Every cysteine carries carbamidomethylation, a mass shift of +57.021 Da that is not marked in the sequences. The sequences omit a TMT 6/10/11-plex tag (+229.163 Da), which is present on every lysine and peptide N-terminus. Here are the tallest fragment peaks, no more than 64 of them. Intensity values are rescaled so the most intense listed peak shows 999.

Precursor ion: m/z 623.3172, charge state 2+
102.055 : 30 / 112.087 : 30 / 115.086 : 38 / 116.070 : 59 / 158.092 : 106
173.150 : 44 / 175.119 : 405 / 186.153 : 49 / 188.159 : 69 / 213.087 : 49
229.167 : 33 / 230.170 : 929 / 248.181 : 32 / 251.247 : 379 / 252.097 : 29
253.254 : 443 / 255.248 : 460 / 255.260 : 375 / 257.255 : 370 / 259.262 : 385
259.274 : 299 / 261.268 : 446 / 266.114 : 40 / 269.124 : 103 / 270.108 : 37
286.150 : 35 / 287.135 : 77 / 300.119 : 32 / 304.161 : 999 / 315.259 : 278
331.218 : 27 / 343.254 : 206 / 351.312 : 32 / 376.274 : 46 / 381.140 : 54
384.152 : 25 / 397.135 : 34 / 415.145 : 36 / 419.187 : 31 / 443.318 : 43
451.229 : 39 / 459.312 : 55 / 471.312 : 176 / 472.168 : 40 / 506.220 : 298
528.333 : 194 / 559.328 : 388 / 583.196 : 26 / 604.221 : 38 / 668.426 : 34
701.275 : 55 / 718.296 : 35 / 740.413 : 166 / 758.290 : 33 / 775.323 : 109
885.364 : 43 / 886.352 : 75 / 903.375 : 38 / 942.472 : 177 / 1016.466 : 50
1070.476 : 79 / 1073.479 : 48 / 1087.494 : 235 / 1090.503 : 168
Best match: IQGPDSDER (near certain)
Mods: only the fixed ones | Error: -0.1 ppm | Explained intensity: 48% | Cleavages seen: 7 of 8 | Residues whose order the peaks leave open: P4-D5
Assigned peaks:
102.055 : 30 [imm. E] / 112.087 : 30 [imm. R-17] / 115.086 : 38 [?] / 116.070 : 59 [?] / 158.092 : 106 [y1-17]
173.150 : 44 [?] / 175.119 : 405 [y1] / 186.153 : 49 [?] / 188.159 : 69 [?] / 213.087 : 49 [?]
229.167 : 33 [?] / 230.170 : 929 [intact tag] / 248.181 : 32 [?] / 251.247 : 379 [?] / 252.097 : 29 [?]
253.254 : 443 [?] / 255.248 : 460 [?] / 255.260 : 375 [?] / 257.255 : 370 [?] / 259.262 : 385 [?]
259.274 : 299 [?] / 261.268 : 446 [?] / 266.114 : 40 [?] / 269.124 : 103 [?] / 270.108 : 37 [internal GPD]
286.150 : 35 [y2-18] / 287.135 : 77 [y2-17] / 300.119 : 32 [internal PDS] / 304.161 : 999 [y2] / 315.259 : 278 [a1]
331.218 : 27 [?] / 343.254 : 206 [b1] / 351.312 : 32 [?] / 376.274 : 46 [?] / 381.140 : 54 [?]
384.152 : 25 [?] / 397.135 : 34 [?] / 415.145 : 36 [internal PDSD] / 419.187 : 31 [y3] / 443.318 : 43 [a2]
451.229 : 39 [?] / 459.312 : 55 [?] / 471.312 : 176 [b2] / 472.168 : 40 [?] / 506.220 : 298 [y4]
528.333 : 194 [b3] / 559.328 : 388 [?] / 583.196 : 26 [?] / 604.221 : 38 [y5-17] / 668.426 : 34 [?]
701.275 : 55 [y6-17] / 718.296 : 35 [y6] / 740.413 : 166 [b5] / 758.290 : 33 [y7-17] / 775.323 : 109 [y7]
885.364 : 43 [y8-18] / 886.352 : 75 [y8-17] / 903.375 : 38 [y8] / 942.472 : 177 [b7] / 1016.466 : 50 [?]
1070.476 : 79 [?] / 1073.479 : 48 [?] / 1087.494 : 235 [?] / 1090.503 : 168 [?]

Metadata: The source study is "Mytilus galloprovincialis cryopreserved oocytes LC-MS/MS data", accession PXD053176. Sample from Mytilus galloprovincialis. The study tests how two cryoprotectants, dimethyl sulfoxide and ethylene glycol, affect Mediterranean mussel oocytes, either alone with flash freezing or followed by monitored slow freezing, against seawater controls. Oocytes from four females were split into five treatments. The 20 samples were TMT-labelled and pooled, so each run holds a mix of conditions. The proteins were cleaved with trypsin. Analysis was carried out on LTQ Orbitrap Elite.